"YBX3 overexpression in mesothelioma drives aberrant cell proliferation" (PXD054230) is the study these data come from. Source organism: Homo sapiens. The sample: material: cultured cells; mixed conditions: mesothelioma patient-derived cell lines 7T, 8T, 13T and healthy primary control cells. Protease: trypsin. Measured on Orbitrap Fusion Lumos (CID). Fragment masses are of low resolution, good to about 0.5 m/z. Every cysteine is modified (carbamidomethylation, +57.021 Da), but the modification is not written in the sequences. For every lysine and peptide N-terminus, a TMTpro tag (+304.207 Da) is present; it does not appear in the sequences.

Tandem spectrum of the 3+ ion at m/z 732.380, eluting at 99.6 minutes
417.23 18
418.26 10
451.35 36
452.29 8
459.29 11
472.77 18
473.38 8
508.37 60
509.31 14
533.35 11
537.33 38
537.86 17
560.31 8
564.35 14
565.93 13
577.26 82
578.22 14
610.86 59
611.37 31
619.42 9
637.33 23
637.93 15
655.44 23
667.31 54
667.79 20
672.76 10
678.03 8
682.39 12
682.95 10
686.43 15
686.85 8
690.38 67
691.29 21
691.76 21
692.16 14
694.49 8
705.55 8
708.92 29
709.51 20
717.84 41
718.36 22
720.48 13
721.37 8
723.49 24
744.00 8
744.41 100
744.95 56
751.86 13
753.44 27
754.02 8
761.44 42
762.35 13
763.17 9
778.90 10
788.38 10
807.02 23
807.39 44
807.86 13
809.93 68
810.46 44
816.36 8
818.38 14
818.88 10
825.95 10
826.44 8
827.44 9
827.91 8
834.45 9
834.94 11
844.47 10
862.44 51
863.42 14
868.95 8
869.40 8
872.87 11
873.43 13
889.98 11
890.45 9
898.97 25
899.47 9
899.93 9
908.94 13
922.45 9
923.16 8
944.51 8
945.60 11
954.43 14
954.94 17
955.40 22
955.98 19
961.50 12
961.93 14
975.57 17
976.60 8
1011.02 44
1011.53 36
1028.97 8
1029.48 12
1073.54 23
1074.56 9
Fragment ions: 417.23 y3 +ELR; 577.26 y4 +C; 690.38 y5 +L; 761.44 y6 +A; 862.44 y7 +T; 975.57 y8 +L; 533.35 b2 +ID; 873.43 b5 +PEN; 944.51 b6 +A; 1073.54 b7 +E; 610.86 b8++ +F; 667.31 b9++ +L; 717.84 b10++ +T; 753.44 b11++ +A; 809.93 b12++ +L; 954.43 b14++ +CE; 1011.02 b15++ +L; 560.31 y4-NH3; 844.47 y7-H2O; 744.41 b11-H2O++ or y6-NH3; 578.22 y4 isotope; 691.29 y5 isotope; 762.35 y6 isotope; 863.42 y7 isotope; 976.60 y8 isotope; 1074.56 b7 isotope
Best candidate: IDPENAEFLTALCELR
Match confidence: 99%
Chemical formula: C90[13C]7H156N22[15N]2O31S
Share of listed intensity explained: 41%
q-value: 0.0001
Protein: Interferon-induced protein with tetratricopeptide repeats 5 (IFIT5, Q13325)
Residues: 464-479
Taxon: Homo sapiens
Residues the ladder does not order: I1-D2, P3-N5